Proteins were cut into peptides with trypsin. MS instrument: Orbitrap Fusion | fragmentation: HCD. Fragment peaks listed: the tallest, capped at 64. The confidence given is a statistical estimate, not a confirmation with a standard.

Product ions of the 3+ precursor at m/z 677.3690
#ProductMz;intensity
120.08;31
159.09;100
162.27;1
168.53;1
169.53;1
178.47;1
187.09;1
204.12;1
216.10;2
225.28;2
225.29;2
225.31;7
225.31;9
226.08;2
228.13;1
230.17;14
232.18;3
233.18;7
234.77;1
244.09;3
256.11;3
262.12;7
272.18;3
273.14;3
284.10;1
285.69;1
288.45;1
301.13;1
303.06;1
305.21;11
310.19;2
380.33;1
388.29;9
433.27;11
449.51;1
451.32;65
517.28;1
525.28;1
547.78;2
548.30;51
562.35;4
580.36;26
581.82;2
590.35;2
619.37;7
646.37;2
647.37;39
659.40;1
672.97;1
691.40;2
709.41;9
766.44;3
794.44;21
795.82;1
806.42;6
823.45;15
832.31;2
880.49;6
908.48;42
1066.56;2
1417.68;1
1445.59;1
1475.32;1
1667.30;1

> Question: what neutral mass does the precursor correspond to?
Evaluating 3 × (m/z − 1.00728) gives 2029.085 Da.

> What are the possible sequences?
(tmtpro)-QDVFNWLNEEK(tmtpro)
Certainty: confident, 99%
Also possible: nothing close

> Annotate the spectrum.
451.32,y(1) +K(tmtpro)
580.36,y(2) +E
709.41,y(3) +E
823.45,y(4) +N
433.27,b(1) +(tmtpro)-Q
548.30,b(2) +D
647.37,b(3) +V
794.44,b(4) +F
908.48,b(5) +N
562.35,y(2)-H2O
691.40,y(3)-H2O
806.42,y(4)-NH3
619.37,a(3)
766.44,a(4)
880.49,a(5)
216.10,internal NE-CO
226.08,internal NE-H2O
228.13,internal LN
244.09,internal NE
262.12,internal FN
273.14,internal NW-CO
301.13,internal NW
120.08,Imm-F
159.09,Imm-W
305.21,whole tag

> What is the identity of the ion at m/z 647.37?
m/z 647.37 is labelled b(3), which refers to the first 3 residues (QDV), charge 1+.